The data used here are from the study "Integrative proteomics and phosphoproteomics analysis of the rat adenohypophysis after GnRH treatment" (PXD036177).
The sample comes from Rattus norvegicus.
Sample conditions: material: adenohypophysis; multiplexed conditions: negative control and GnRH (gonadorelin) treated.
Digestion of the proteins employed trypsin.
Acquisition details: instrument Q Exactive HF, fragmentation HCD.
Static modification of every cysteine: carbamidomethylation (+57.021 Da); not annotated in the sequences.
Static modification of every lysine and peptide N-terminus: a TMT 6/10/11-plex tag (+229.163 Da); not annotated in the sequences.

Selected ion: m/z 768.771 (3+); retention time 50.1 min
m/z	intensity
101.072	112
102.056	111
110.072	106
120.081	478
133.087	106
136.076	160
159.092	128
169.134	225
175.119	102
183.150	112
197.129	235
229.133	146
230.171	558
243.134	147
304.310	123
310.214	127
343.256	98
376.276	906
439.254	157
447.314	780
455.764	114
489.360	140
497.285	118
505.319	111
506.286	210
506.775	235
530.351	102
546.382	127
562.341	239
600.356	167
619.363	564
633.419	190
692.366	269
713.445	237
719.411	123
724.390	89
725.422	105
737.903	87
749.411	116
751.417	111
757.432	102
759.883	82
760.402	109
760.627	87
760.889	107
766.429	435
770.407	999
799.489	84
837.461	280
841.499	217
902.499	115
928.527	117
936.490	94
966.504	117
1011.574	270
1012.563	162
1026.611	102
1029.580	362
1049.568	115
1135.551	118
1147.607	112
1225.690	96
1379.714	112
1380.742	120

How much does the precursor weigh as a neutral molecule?
Mass (neutral) 2303.291 Da, computed as (m/z − 1.00728) × 3.

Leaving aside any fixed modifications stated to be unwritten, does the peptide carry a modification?
Yes, the peptide bears deamidation on N15.

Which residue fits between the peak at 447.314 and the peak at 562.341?
The spacing of 115.027 matches asparagine (N) with deamidation, whose residue mass is 115.027.

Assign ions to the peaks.
376.276: y1 +K | 447.314: y2 +A | 562.341: y3 +N[Deamidated] | 619.363: y4 +G | 766.429: y5 +F | 837.461: y6 +A | 966.504: y7 +E | 600.356: b3 +EQL | 713.445: b4 +L | 841.499: b5 +Q | 928.527: b6 +S | 1029.580: b7 +T | 1225.690: b9 +PV | 749.411: y5-17 | 1011.574: b7-18 | 1012.563: b7-17 | 169.134: internal PV-28 | 197.129: internal PV | 243.134: internal LE | 310.214: internal PVL | 439.254: internal PVLE | 101.072: imm Q | 102.056: imm E | 120.081: imm F | 230.171: intact tag

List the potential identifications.
EQLLQSTPVLEAFGN[Deamidated]AK (confidence 0.99)

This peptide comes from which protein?
Unconventional myosin-Ib (Myo1b, Q05096), residues 140 to 156.

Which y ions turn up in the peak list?
y1, y2, y3, y4, y5, y6 and y7.

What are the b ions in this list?
b3, b4, b5, b6, b7 and b9.

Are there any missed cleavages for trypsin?
Missed sites: 0.